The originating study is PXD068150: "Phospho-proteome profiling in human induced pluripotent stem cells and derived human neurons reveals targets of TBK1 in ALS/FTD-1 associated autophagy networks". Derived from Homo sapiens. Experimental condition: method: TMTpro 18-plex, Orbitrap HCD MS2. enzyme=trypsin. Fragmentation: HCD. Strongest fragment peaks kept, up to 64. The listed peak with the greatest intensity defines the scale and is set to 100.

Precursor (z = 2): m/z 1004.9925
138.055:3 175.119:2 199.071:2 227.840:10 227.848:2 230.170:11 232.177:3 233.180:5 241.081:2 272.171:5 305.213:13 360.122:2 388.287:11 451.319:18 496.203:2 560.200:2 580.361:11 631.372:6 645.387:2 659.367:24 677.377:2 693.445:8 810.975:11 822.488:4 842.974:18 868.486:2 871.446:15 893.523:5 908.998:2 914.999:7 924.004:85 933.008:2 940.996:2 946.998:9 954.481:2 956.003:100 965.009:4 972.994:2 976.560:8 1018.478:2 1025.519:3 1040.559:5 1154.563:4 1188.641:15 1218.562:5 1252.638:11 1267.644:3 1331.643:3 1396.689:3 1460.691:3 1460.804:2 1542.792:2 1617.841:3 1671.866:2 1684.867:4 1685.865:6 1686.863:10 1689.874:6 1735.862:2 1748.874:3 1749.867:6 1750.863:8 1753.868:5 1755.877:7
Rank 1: [Acetyl]-S[Phospho]DK[TMTpro]PDM[Oxidation]AEIEK[TMTpro]
ID confidence: 99%
Could also be: none found
Mass error: -0.8 ppm
Intensity explained: 53%
Cleavages seen: 8 of 10
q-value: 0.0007
Protein: Thymosin beta-4 (TMSB4X, P62328)
Protein's organism: Homo sapiens
Neutral mass: 2007.970 Da
Order taken from the database: S1-D2, P4-D5
What each peak is: 305.213 [intact tag] | 360.122 [internal-PDM[Oxidation]] | 451.319 [y1] | 560.200 [internal-PDM[Oxidation]AE] | 580.361 [y2] | 645.387 [internal-DK[TMTpro]P] | 659.367 [b3-H3PO4] | 693.445 [y3] | 810.975 [y9-CH4SO++] | 822.488 [y4] | 842.974 [y9++] | 871.446 [b5-H3PO4] | 893.523 [y5] | 956.003 [prec-H3PO4++] | 972.994 [prec-CH4SO++] | 976.560 [y6-CH4SO] | 1018.478 [b6-H3PO4] | 1040.559 [y6] | 1188.641 [y8-CH4SO] | 1218.562 [b8-H3PO4] | 1252.638 [y8] | 1331.643 [b9-H3PO4] | 1460.691 [b10-H3PO4]